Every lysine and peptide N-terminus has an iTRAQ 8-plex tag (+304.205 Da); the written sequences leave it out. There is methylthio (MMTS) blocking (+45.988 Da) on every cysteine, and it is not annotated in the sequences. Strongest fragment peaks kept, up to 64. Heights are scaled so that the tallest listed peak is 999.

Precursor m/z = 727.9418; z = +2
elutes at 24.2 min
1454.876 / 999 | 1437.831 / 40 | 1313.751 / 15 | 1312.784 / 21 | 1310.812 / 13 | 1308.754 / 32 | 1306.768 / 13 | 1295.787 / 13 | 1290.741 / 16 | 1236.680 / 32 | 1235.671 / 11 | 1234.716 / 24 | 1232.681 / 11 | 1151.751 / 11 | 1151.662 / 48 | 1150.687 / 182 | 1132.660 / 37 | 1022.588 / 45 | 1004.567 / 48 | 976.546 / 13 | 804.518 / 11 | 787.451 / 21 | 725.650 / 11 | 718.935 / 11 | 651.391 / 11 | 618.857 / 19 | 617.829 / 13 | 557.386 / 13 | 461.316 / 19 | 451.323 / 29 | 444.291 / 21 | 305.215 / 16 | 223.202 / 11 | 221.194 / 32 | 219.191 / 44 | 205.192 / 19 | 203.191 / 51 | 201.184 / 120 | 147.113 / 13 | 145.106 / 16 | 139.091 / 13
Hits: {"RITEAEK": "80%", "anything else": "20%"}
Observed mass: 1453.869 Da
Assignments:
1454.876 / 999 [parent] | 1437.831 / 40 [unknown] | 1313.751 / 15 [unknown] | 1312.784 / 21 [unknown] | 1310.812 / 13 [unknown] | 1308.754 / 32 [unknown] | 1306.768 / 13 [unknown] | 1295.787 / 13 [unknown] | 1290.741 / 16 [unknown] | 1236.680 / 32 [unknown] | 1235.671 / 11 [unknown] | 1234.716 / 24 [unknown] | 1232.681 / 11 [unknown] | 1151.751 / 11 [unknown] | 1151.662 / 48 [unknown] | 1150.687 / 182 [unknown] | 1132.660 / 37 [unknown] | 1022.588 / 45 [unknown] | 1004.567 / 48 [b6] | 976.546 / 13 [y6-H2O] | 804.518 / 11 [unknown] | 787.451 / 21 [b4-NH3] | 725.650 / 11 [unknown] | 718.935 / 11 [parent-H2O(2+)] | 651.391 / 11 [y3] | 618.857 / 19 [unknown] | 617.829 / 13 [unknown] | 557.386 / 13 [unknown] | 461.316 / 19 [b1] | 451.323 / 29 [y1] | 444.291 / 21 [unknown] | 305.215 / 16 [tag ion] | 223.202 / 11 [unknown] | 221.194 / 32 [unknown] | 219.191 / 44 [unknown] | 205.192 / 19 [unknown] | 203.191 / 51 [unknown] | 201.184 / 120 [unknown] | 147.113 / 13 [unknown] | 145.106 / 16 [unknown] | 139.091 / 13 [unknown]

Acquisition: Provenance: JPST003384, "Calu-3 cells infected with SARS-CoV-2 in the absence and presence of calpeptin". Sampled organism(s): Homo sapiens. Sample details: strain: Calu-3; material: cells. Digestion enzyme: trypsin. Instrument: TripleTOF 5600.